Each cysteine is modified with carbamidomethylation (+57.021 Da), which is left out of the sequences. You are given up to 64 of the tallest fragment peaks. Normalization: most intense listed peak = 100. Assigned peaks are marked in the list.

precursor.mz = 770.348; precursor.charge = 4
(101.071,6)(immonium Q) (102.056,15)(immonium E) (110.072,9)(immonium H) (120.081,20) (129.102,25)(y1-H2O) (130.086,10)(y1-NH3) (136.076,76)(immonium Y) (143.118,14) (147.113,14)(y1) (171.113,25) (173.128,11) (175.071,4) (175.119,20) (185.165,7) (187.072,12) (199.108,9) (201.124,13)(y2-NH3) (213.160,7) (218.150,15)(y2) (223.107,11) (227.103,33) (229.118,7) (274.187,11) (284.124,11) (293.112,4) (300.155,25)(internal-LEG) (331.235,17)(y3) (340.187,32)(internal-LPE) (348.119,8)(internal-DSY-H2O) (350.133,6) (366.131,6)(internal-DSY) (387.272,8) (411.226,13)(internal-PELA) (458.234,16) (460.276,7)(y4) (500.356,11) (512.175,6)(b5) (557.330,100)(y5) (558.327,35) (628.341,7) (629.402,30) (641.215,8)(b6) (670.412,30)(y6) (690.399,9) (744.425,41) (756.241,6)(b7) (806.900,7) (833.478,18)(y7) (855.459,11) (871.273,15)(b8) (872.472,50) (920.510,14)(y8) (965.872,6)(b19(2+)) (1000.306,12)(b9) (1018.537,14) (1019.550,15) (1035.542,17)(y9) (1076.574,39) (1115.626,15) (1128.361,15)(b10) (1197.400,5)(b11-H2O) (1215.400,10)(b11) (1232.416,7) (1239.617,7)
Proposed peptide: N[+0.9840]GDSHEDDEQSKLEGSGSGLDSYLPELAK [0.99]
PTMs: deamidation on N1 | Elemental formula: C127H196N34O55 | Theoretical neutral mass: 3077.3585 Da | Explained intensity: 51% | Bond coverage: 17 of 28 | Protein: Dedicator of cytokinesis protein 9 (DOCK9, Q9BZ29) | Order taken from the database: N1-H5, K12-G19

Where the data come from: Biological source: Homo sapiens. Sample details: strain: HUVEC (primary human umbilical vein endothelial cells); material: endothelial cells; treatment: interleukin 1-beta; extract: nuclear protein fraction; method: label-free DDA, Q Exactive. Peptides were generated by digestion with trypsin. Ion dissociation was performed by HCD.